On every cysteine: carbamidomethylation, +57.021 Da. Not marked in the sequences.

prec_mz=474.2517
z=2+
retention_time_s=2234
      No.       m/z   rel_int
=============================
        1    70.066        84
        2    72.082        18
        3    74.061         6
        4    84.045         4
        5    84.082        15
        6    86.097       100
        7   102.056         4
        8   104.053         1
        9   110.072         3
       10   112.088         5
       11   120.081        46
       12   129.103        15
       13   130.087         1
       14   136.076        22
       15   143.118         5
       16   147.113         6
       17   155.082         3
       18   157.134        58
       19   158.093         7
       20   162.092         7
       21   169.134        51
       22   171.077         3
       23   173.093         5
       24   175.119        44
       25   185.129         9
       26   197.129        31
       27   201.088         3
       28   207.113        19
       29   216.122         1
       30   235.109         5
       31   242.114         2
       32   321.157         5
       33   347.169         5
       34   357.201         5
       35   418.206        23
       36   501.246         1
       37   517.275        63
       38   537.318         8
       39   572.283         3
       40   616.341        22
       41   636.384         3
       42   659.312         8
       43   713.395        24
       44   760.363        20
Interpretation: FSPVVAGDR
Reliability: secure, 99%
Mods: none
Chemical formula: C42H66N12O13
Theoretical neutral mass: 946.4872 Da
Cleavages seen: 6 of 8
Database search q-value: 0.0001
Neutral mass: 946.489 Da
Ion assignments: 175.119 = y1 +R; 347.169 = y3 +GD; 418.206 = y4 +A; 517.275 = y5 +V; 616.341 = y6 +V; 713.395 = y7 +P; 357.201 = y7++; 235.109 = b2 +FS; 158.093 = y1-NH3; 207.113 = a2; 169.134 = internal-PV-CO; 197.129 = internal-PV; 70.066 = immonium P; 72.082 = immonium V; 112.088 = immonium R-NH3; 120.081 = immonium F

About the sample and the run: Taxon: Arabidopsis thaliana. Conditions of this sample: strain: Col-0; material: roots; treatment: naphthyl acetic acid; dose: 5 µM; time: 3 days after treatment (17 days growth); medium: 0.3x Murashige and Skoog, 1% sucrose, liquid; extract: anti-GFP co-immunoprecipitation of crosslinked microsomes. The digestion used trypsin. Acquired on Q Exactive.